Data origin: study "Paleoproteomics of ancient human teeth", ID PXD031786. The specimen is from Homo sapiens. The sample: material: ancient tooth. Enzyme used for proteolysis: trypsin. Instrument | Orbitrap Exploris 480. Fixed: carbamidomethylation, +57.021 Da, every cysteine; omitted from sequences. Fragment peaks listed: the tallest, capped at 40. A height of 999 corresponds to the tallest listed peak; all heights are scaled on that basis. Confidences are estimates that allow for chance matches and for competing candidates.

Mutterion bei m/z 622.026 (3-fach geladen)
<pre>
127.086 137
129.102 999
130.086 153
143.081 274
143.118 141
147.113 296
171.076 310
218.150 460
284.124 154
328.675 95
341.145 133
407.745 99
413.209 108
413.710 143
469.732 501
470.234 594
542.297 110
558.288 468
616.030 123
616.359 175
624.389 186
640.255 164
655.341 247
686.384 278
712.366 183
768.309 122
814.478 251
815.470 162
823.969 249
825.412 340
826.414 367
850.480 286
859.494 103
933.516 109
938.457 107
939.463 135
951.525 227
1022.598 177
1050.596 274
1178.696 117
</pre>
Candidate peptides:
1) VSIRPAPETVKKPQDAK (very high, 99%)
Theoretical neutral mass: 1863.0578 Da
Share of listed intensity explained: 54%
Bonds covered: 8 of 16
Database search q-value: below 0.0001
Protein: Complement C3 (C3, Q2UVX4)
Organism: Bos taurus
Precursor neutral mass: 1863.056 Da
Labelled peaks: 147.11 [y1+] | 218.15 [y2+] | 558.29 [y5+] | 686.38 [y6+] | 814.48 [y7+] | 407.75 [y7++] | 624.39 [b6+] | 850.48 [b8+] | 951.53 [b9+] | 1050.60 [b10+] | 1178.70 [b11+] | 823.97 [b15++] | 859.49 [b16++] | 129.10 [y1-H2O+] | 130.09 [y1-NH3+] | 933.52 [b9-H2O+] | 1022.60 [a10+] | 616.03 [prec-H2O+++] | 616.36 [prec-NH3+++] | 341.15 [internal PQD]